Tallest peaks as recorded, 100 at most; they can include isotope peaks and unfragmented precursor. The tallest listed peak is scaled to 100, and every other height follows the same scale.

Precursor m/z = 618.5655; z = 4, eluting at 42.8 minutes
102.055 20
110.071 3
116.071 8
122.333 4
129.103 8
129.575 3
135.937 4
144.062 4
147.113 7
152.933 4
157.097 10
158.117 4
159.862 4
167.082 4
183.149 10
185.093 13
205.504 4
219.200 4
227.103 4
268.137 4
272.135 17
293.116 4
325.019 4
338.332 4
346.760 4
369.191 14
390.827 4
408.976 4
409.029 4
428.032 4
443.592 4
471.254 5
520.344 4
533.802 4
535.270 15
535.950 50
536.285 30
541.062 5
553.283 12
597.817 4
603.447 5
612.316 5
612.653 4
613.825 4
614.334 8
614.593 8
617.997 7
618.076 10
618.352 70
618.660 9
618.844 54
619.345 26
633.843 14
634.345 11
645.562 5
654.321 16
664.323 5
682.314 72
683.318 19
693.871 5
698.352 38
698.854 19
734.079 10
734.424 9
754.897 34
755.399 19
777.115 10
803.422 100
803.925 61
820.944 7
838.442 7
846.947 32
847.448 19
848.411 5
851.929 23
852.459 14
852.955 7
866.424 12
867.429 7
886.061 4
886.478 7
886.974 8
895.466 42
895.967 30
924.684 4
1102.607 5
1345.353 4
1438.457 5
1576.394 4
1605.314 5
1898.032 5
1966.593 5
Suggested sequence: RDPPSEPSPLEAEFQRLPSYR
Reliability: 99%
Elemental formula: C109H167N31O35
Theoretical neutral mass: 2470.2241 Da
Mass error: +3.6 ppm
Share of listed intensity explained: 60%
Precursor neutral mass: 2470.233 Da
Residues whose order the peaks leave open: R1-D2, P4-S5, A12-E13, F14-R21
Annotated peaks:
533.802 y8²⁺
633.843 y10²⁺ +AE
698.352 y11²⁺ +E
754.897 y12²⁺ +L
803.422 y13²⁺ +P
535.950 y13³⁺
846.947 y14²⁺ +S
895.466 y15²⁺ +P
272.135 b2 +RD
369.191 b3 +P
553.283 b5 +PS
682.314 b6 +E
838.442 y14-NH3²⁺
886.478 y15-H2O²⁺
535.270 b5-H2O
268.137 b5-H2O²⁺
654.321 a6
157.097 PS-CO internal
167.082 PS-H2O internal
185.093 PS internal
227.103 EP internal
102.055 imm E
536.285 y13³⁺ 13C
634.345 y10²⁺ 13C
683.318 b6 13C
698.854 y11²⁺ 13C
755.399 y12²⁺ 13C
803.925 y13²⁺ 13C
847.448 y14²⁺ 13C
886.974 y15-H2O²⁺ 13C
895.967 y15²⁺ 13C

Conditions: The sample originates from Homo sapiens. Digest: trypsin. Fragmentation | HCD.